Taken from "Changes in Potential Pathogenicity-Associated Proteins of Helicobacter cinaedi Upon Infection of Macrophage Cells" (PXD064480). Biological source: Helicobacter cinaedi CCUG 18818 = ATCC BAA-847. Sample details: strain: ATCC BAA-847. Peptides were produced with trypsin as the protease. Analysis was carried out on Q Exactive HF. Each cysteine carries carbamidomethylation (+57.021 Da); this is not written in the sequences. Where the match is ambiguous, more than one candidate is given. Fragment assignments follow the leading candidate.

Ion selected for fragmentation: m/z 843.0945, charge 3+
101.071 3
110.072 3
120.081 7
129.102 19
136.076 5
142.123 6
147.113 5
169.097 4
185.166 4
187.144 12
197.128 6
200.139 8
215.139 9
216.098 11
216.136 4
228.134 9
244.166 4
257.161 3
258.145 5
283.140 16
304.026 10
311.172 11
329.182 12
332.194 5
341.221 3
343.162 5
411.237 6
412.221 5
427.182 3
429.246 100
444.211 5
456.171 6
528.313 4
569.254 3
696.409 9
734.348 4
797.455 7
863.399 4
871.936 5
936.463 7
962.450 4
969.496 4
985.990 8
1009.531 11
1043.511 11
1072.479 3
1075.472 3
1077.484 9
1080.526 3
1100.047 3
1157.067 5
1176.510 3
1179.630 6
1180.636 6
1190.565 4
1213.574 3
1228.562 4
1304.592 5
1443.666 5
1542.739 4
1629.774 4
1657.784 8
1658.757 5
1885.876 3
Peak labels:
101.071  imm. Q
129.102  y1-H2O
136.076  imm. Y
147.113  y1
169.097  internal PA
187.144  a2
197.128  b2-H2O
200.139  internal NL-CO
215.139  b2
216.098  internal TN
228.134  internal NL
257.161  y2-H2O
258.145  y2-NH3
283.140  internal PGQ
311.172  b3-H2O
329.182  b3
332.194  y3
343.162  internal NLD
411.237  y4-H2O
412.221  y4-NH3
429.246  y4
444.211  internal TNLD
528.313  y5
696.409  y7
797.455  y8
871.936  y16++
936.463  y17++
985.990  y18++
1009.531  y10
1043.511  y19++
1100.047  y20++
1157.067  y21++
Likeliest peptide: ITNLDVEYALRDDPDTPAVPGQK [firm, 99%]
Mods: none; Monoisotopic mass: 2526.2602 Da; Error: +0.6 ppm; Cleavages seen: 13 of 22; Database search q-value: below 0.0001; Protein: Nitrogen fixation protein NifU (HCBAA847_0472, A0AAI8MLA6); Location: 105-127; Organism: Helicobacter cinaedi; Precursor neutral mass: 2526.262 Da; Order not fixed by the main ion series: I1-T2, Y8-D13, P14-D15, P17-A18, G21-Q22